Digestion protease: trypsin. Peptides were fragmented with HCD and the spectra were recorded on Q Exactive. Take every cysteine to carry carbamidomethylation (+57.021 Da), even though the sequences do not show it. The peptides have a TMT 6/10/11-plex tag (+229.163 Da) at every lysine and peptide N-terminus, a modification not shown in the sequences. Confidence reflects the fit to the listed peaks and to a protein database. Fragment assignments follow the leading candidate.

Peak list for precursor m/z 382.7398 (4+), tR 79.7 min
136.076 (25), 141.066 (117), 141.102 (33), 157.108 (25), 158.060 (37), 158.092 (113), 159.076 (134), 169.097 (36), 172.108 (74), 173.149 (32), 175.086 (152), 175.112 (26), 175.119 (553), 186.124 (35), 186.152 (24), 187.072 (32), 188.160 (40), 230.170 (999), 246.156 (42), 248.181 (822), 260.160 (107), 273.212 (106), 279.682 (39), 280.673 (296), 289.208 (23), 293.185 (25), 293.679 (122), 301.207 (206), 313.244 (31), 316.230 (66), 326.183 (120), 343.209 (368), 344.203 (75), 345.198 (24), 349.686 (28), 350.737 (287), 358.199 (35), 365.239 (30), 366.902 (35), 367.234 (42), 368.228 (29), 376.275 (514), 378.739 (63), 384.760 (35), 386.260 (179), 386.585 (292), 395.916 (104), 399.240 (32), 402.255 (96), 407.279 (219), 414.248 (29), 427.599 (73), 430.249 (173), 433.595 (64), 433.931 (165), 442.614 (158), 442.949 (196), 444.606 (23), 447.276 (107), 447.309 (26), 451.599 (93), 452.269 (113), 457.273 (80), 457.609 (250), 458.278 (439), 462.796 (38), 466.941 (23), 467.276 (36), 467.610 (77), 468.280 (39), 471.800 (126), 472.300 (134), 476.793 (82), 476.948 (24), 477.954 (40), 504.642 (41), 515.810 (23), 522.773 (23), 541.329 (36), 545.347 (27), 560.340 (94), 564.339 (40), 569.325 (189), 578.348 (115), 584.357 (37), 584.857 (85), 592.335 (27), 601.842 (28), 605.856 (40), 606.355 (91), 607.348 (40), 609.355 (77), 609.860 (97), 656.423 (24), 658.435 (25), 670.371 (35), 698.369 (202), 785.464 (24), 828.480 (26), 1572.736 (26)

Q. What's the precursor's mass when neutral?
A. The m/z less the proton mass (1.00728), all multiplied by 4, is 1526.930 Da.

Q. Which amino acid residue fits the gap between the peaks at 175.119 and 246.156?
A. The gap comes to 71.037. The residue that fits is alanine (A), residue mass 71.037.

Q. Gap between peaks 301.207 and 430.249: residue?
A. Here the gap is 129.042, a match for glutamate (E) with its residue mass of 129.043.

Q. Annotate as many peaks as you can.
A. y1 = 175.119, y2 = 246.156, y3 = 343.209, y3++ = 172.108, y4++ = 350.737, y5++ = 407.279, y6++ = 471.800, y7+++ = 366.902, b1 = 301.207, b2 = 430.249, b3++ = 293.679, b4++ = 358.199, b5 = 828.480, b6+++ = 395.916, y1-H2O = 157.108, y1-NH3 = 158.092, y3-NH3 = 326.183, y6-H2O++ = 462.796, y8-NH3++ = 605.856, b3-NH3 = 569.325, b4-NH3 = 698.369, b4-NH3++ = 349.686, b6-NH3++ = 584.857, a1 = 273.212, a2 = 402.255, intact tag = 230.170, y7+++ M+1 = 367.234, y6++ M+1 = 472.300

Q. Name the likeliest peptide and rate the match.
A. AERELKPAR (confidence 99%)

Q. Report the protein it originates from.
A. ATP synthase F(1) complex subunit gamma, mitochondrial (ATP5F1C, P36542), residues 59 to 67.

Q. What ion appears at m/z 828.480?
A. m/z 828.480 is due to b5, that is, the first 5 residues (AEREL), charge 1+.

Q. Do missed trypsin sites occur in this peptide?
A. Total missed: 1 (after R3).

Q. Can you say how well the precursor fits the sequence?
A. The expected m/z is 382.7397, making the error +0.2 ppm.